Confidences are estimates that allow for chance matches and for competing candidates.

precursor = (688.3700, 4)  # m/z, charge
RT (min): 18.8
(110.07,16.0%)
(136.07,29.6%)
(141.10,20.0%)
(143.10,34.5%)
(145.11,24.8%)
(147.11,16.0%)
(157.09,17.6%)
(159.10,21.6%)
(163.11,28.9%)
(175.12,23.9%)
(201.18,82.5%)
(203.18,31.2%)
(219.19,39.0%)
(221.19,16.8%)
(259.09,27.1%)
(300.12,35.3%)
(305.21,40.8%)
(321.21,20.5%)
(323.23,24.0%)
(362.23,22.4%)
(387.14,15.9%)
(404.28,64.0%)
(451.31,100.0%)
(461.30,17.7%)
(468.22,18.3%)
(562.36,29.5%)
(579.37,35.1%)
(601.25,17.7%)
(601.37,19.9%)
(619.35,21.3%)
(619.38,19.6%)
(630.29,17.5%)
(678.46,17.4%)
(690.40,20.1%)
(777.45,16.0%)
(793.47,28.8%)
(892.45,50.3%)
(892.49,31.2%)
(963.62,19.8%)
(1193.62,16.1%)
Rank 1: [iTRAQ8plex]-VSQASDVNNLPAPTDSGDVQK[iTRAQ8plex] (prob. 0.90)
Monoisotopic mass: 2749.4344 Da
Matched intensity: 38%
Cleavages seen: 9 of 20
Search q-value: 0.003
Organism: Arachis hypogaea
Neutral mass: 2749.451 Da
Residues the ladder does not order: S2-Q3, V7-G17
Fragment annotation:
- intact tag, 305.21
- b1, 404.28
- y1, 451.31
- y2-NH3, 562.36
- y2, 579.37
- b3-H2O, 601.37
- b3, 619.38
- y3, 678.46
- b4, 690.40
- b5, 777.45
- y4, 793.47
- b6, 892.45

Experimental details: The sample material stems from Arachis hypogaea. Recorded for this sample: run type: fraction series; material: shell; extract: high-pH reversed-phase peptide fraction; itraq channels: mixed treatment conditions. Peptides were generated by digestion with trypsin. Data acquired on TripleTOF 5600.